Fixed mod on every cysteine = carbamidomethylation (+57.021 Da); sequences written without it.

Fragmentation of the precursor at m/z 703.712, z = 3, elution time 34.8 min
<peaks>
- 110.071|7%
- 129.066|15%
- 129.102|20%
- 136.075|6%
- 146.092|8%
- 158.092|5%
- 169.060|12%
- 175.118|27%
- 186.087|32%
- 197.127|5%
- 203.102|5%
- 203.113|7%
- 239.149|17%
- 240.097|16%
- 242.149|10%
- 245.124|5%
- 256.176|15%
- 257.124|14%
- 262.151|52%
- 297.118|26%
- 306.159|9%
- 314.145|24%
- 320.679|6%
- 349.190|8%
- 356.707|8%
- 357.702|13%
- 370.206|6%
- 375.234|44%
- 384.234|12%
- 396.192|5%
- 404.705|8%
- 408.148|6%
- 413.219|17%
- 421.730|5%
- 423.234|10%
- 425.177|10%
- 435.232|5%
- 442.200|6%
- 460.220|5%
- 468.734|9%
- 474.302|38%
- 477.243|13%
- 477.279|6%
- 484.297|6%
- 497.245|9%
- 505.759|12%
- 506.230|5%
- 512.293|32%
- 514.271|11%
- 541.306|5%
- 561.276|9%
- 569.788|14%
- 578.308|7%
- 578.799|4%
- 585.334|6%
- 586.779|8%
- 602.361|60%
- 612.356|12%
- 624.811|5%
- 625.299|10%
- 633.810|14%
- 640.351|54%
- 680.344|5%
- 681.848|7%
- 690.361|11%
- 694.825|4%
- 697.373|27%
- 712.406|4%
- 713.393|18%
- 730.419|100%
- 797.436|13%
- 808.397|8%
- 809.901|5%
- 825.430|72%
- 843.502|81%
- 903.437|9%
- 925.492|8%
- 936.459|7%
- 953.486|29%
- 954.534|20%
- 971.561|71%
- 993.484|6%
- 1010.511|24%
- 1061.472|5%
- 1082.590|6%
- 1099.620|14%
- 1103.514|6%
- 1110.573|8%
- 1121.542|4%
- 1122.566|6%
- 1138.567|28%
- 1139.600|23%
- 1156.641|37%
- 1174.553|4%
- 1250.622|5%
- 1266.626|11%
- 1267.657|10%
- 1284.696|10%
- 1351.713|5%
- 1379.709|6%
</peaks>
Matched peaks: 175.118: y1 +R, 262.151: y2 +S, 375.234: y3 +I, 474.302: y4 +V, 602.361: y5 +Q, 730.419: y6 +Q, 843.502: y7 +L, 971.561: y8 +Q, 1099.620: y9 +Q, 1156.641: y10 +G, 1284.696: y11 +Q, 256.176: b2 +VR, 384.234: b3 +Q, 512.293: b4 +Q, 640.351: b5 +Q, 320.679: b5(2+), 697.373: b6 +G, 349.190: b6(2+), 825.430: b7 +Q, 413.219: b7(2+), 953.486: b8 +Q, 477.243: b8(2+), 1010.511: b9 +G, 505.759: b9(2+), 1138.567: b10 +Q, 569.788: b10(2+), 1266.626: b11 +Q, 1379.709: b12 +L, 690.361: b12(2+), 158.092: y1-NH3, 245.124: y2-NH3, 585.334: y5-NH3, 712.406: y6-H2O, 713.393: y6-NH3, 356.707: y6-H2O(2+), 954.534: y8-NH3, 477.279: y8-H2O(2+), 1082.590: y9-NH3, 541.306: y9-H2O(2+), 239.149: b2-NH3, 680.344: b6-NH3, 808.397: b7-NH3, 404.705: b7-NH3(2+), 936.459: b8-NH3, 468.734: b8-NH3(2+), 993.484: b9-NH3, 497.245: b9-NH3(2+), 1121.542: b10-NH3, 561.276: b10-NH3(2+), 624.811: b11-H2O(2+), 625.299: b11-NH3(2+), 681.848: b12-NH3(2+), 809.901: b14-NH3(2+), 484.297: a4, 612.356: a5, 797.436: a7, 925.492: a8, 1110.573: a10, 1351.713: a12, 186.087: internal-QG, 242.149: internal-QL, 257.124: internal-QQ, 314.145: internal-QQG, 370.206: internal-QQL, 442.200: internal-QQQG
Proposed peptides:
* VRQQQGQQGQQLQQVISR: confident
Modifications: none
Formula: C86H149N33O29
Monoisotopic mass: 2108.1199 Da
Bond coverage: 16 of 17
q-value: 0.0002
Neutral mass: 2108.114 Da

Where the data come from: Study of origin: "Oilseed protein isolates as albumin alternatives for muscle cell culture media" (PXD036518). Recorded for this sample: organism: Brassica napus; material: rapeseed protein isolate; extract: alkaline extraction, acid precipitation, soluble at pH 7.2, ultrafiltration 3 kDa. The digesting enzyme was trypsin. Spectra were recorded on Orbitrap Exploris 480 using HCD fragmentation.